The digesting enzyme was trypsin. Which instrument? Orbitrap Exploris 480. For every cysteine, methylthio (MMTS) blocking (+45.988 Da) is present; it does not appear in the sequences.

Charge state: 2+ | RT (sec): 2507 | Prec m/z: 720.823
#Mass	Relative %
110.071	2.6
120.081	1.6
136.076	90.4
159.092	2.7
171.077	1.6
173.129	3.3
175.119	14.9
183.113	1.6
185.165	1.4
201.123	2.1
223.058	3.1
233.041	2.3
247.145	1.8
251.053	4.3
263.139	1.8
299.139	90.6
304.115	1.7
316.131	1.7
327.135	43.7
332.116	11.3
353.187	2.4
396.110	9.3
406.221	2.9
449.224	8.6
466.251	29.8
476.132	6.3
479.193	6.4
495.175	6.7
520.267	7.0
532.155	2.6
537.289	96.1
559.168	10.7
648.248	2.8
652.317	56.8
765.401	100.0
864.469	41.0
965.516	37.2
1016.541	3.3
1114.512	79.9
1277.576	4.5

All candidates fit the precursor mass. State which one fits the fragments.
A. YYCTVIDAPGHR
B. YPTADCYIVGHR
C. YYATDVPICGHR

A, i.e. YYCTVIDAPGHR. Matches (b and y ions) = 11 for A, 2 for B and 4 for C.

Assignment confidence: confident
Explained peaks:
110.071	immonium H
136.076	immonium Y
173.129	int(TV-CO)
175.119	y1+
183.113	int(TV-H2O)
201.123	int(TV)
223.058	int(CT-CO)
233.041	int(CT-H2O)
251.053	int(CT)
299.139	a2+
327.135	b2+
449.224	y4-NH3+
466.251	y4+
476.132	b3+
520.267	y5-NH3+
537.289	y5+
559.168	b4-H2O+
652.317	y6+
765.401	y7+
864.469	y8+
965.516	y9+
1114.512	y10+
1277.576	y11+